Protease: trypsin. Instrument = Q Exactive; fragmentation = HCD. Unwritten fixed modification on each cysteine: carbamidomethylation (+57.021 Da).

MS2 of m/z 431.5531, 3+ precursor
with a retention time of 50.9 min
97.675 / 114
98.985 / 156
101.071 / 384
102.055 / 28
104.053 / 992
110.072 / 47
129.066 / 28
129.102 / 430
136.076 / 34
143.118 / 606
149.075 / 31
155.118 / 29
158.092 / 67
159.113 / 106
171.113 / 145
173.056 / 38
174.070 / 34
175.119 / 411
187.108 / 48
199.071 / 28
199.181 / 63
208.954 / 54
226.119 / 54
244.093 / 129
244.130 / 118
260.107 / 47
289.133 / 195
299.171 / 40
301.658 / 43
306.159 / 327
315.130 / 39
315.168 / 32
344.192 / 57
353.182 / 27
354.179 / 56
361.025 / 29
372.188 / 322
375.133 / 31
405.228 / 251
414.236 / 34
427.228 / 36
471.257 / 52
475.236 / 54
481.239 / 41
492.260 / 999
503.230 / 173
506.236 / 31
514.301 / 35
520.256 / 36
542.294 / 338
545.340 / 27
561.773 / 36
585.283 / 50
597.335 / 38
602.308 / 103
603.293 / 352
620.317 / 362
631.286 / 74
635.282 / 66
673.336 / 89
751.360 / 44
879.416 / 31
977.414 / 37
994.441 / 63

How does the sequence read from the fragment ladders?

Neutral precursor mass: 1291.637 Da, from m/z 431.5531 at charge 3+.

The y-ion series, read from the C-terminus, with a start of 19.018 (water plus a proton):
y1 175.119: +156.101 = R
y2 306.159: +131.040 = M
y3 405.228: +99.069 = V
y4 492.260: +87.032 = S
y5 620.317: +128.057 = Q
y6 751.360: +131.043 = M
y? 879.416: +128.056 = a mass that would fit Q, or A + G
y? 994.441: +115.025 = D
Delta (MH+ - last y): 298.20 = an unresolved gap

Beginning at a proton (1.007), read the b ions from the N-terminus:
b2 171.113: +170.106 = a mass that would fit A + V, or G + L/I
b4 414.236: +243.123 = a mass that would fit D + K, or R + S
b5 471.257: +57.021 = G
b6 542.294: +71.037 = A
b7 673.336: +131.042 = M

From b 171.113, y 994.441 and the neutral mass: 128.10 = K

Together the steps give <gap 170.106>KDGAMQSVMR, with each open stretch written as its mass.

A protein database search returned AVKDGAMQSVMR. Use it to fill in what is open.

170.106 Da is AV, whose residues add up to 170.106.
Calculated mass 1291.638 Da; observed 1291.637 Da.

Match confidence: 99%
Assignments: 101.071 (Imm-Q), 104.053 (Imm-M), 129.066 (int. GA), 143.118 (a2), 158.092 (y1-NH3), 159.113 (int. SV-CO), 171.113 (b2), 173.056 (int. DG), 175.119 (y1), 187.108 (int. SV), 244.093 (int. DGA), 244.130 (int. KD), 260.107 (int. MQ), 289.133 (y2-NH3), 301.658 (y5-H2O++), 306.159 (y2), 315.168 (int. QSV), 372.188 (int. KDGA), 375.133 (int. DGAM), 405.228 (y3), 414.236 (b4), 471.257 (b5), 475.236 (y4-NH3), 492.260 (y4), 514.301 (a6), 542.294 (b6), 561.773 (y10++), 602.308 (y5-H2O), 603.293 (y5-NH3), 620.317 (y5), 673.336 (b7), 751.360 (y6), 879.416 (y8), 977.414 (y9-NH3), 994.441 (y9)